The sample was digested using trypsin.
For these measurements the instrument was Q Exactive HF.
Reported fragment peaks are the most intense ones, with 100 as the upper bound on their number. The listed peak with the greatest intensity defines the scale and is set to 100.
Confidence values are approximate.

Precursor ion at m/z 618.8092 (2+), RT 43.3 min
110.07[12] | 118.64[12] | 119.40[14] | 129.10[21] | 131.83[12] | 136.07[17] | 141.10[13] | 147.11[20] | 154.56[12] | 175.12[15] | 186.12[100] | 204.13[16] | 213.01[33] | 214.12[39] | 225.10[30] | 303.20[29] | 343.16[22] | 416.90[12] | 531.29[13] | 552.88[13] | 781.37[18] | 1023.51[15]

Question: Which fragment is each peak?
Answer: {"129.10": "y1-H2O", "136.07": "imm Y", "147.11": "y1", "186.12": "a2", "204.13": "y2", "214.12": "b2", "303.20": "y3", "343.16": "b3", "781.37": "y7", "1023.51": "y9"}

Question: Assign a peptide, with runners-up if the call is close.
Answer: NVELGEYEVGK
Probability: 0.99